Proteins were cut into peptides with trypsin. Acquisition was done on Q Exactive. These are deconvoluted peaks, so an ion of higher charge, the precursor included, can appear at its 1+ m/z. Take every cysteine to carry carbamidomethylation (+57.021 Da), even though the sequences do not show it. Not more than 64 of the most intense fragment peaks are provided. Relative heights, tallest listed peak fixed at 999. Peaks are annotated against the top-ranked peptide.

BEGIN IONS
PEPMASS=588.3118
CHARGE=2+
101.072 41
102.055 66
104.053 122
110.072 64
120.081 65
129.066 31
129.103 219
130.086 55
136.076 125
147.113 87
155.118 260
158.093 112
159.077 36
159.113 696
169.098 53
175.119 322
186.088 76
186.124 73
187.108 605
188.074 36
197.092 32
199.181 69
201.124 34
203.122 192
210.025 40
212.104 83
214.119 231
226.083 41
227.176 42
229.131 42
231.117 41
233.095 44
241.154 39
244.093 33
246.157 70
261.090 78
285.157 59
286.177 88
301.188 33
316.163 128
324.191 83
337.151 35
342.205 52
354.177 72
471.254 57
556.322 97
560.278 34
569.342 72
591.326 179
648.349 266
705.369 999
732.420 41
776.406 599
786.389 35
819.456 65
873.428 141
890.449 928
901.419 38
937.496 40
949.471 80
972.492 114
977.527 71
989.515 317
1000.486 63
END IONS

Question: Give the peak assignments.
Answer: 175.119 (y1 +R); 246.157 (y2 +A); 591.326 (y5 +PFT); 648.349 (y6 +G); 705.369 (y7 +G); 776.406 (y8 +A); 890.449 (y9 +N); 989.515 (y10 +V); 187.108 (b2 +SV); 286.177 (b3 +V); 471.254 (b5 +NA); 158.093 (y1-17); 229.131 (y2-17); 316.163 (y6-17^2); 873.428 (y9-17); 972.492 (y10-17); 169.098 (b2-18); 159.113 (a2); 101.072 (int. AG-28); 129.066 (int. AG); 186.088 (int. NA); 186.124 (int. VN-28); 212.104 (int. GGP); 214.119 (int. VN); 285.157 (int. VNA); 120.081 (immonium F)

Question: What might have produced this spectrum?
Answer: SVVNAGGPFTAR
Probability correct: 0.99
Runners-up: none found